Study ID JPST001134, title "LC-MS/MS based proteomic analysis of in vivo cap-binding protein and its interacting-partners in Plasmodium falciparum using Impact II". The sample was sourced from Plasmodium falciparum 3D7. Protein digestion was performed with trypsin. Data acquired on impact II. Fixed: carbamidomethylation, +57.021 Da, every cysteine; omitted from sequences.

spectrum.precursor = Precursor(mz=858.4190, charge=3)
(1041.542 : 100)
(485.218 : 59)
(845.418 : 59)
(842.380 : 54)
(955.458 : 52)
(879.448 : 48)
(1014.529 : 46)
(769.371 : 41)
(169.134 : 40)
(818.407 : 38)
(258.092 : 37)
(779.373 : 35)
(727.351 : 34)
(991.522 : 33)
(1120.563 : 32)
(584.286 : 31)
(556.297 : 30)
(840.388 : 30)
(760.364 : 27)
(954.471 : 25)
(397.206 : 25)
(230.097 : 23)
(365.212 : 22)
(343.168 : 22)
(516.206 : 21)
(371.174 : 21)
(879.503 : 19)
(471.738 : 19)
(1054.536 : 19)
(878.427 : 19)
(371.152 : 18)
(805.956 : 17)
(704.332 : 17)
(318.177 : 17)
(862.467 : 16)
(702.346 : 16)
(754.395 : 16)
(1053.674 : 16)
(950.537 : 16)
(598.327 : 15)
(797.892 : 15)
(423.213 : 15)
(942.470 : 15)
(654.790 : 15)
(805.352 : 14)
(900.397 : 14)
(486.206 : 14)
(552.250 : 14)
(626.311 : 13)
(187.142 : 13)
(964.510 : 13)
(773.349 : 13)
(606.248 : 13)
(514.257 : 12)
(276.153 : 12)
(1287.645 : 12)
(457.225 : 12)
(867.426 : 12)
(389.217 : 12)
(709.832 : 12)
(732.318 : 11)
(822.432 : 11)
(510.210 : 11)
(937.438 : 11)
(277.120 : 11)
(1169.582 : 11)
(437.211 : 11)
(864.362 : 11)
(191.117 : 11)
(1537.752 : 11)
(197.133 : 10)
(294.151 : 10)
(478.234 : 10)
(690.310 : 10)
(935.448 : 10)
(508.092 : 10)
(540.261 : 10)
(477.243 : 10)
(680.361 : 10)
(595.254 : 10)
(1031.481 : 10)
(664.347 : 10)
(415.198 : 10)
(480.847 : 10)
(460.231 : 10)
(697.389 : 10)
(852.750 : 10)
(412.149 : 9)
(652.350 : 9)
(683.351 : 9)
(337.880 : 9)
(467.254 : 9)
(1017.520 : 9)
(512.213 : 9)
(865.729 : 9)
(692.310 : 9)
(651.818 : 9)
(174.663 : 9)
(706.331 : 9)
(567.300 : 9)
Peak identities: none
Call: unassigned